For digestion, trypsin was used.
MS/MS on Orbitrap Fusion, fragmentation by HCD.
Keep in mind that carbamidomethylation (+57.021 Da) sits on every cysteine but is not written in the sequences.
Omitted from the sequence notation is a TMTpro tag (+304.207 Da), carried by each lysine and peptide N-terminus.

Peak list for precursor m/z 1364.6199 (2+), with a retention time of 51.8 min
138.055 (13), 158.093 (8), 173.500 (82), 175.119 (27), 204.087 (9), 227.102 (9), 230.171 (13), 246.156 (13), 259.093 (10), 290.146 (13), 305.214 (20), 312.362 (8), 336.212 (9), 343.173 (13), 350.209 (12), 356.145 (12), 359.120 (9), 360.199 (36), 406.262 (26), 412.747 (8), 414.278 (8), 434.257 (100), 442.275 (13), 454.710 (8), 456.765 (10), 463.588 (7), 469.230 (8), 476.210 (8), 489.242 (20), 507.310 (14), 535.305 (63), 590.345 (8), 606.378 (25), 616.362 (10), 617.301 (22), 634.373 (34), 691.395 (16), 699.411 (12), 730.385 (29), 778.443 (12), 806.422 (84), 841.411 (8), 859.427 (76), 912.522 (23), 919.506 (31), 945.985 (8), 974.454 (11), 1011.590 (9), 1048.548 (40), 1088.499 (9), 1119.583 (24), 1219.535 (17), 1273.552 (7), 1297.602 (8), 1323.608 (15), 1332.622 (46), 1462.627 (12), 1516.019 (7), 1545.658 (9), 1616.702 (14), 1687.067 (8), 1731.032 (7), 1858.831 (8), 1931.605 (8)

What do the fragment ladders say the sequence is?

With a charge of 2+, the precursor at m/z 1364.6199 amounts to 2727.225 Da as a neutral molecule.

y ladder, starting at 19.018 for water plus a proton, read from the C-terminus:
y1 175.119: +156.101 = R
y2 246.156: +71.037 = A
y3 360.199: +114.043 = N
y4 489.242: +129.043 = E
y5 617.301: +128.059 = Q
y6 730.385: +113.084 = L/I
y7 859.427: +129.042 = E
y8 974.454: +115.027 = D
y9 1088.499: +114.045 = N
y10 1219.535: +131.036 = M
y12 1462.627: +243.092 = maybe D + Q, or E + N, or G + W; order not shown
From: last y ion; to: whole peptide (MH+); difference: 1265.61 = an unread stretch

b series, N-terminal residue first, counted from a proton (1.007):
b1 434.257: +433.250 = E with the terminal +304.21
b2 535.305: +101.048 = T
b3 634.373: +99.068 = V
b4 691.395: +57.022 = G
b5 806.422: +115.027 = D
b6 919.506: +113.084 = L/I
b7 1048.548: +129.042 = E
b8 1119.583: +71.035 = A

b 1119.583 plus y 1462.627 differs from the neutral mass plus two protons by 147.03 = M(+15.99)

These steps get as far as ETVGDLEAM[Oxidation]<gap 243.092>MNDELQENAR, leaving the gaps open. Read L as L or I.

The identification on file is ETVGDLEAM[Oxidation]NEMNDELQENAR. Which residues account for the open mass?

- NE: calculated 243.086, observed 243.092
Whole peptide: calculated 2727.229 Da, measured 2727.225.

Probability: 0.99
Annotated peaks: 158.093 is y1-NH3; 175.119 is y1; 246.156 is y2; 305.214 is tag ion; 343.173 is y3-NH3; 359.120 is internal-NDE; 360.199 is y3; 406.262 is a1; 434.257 is b1; 489.242 is y4; 507.310 is a2; 535.305 is b2; 606.378 is a3; 616.362 is b3-H2O; 617.301 is y5; 634.373 is b3; 691.395 is b4; 730.385 is y6; 806.422 is b5; 841.411 is y7-H2O; 859.427 is y7; 919.506 is b6; 974.454 is y8; 1048.548 is b7; 1088.499 is y9; 1119.583 is b8; 1219.535 is y10; 1332.622 is precursor-CH4SO++; 1462.627 is y12; 1545.658 is y13-CH4SO; 1616.702 is y14-CH4SO; 1858.831 is y16-CH4SO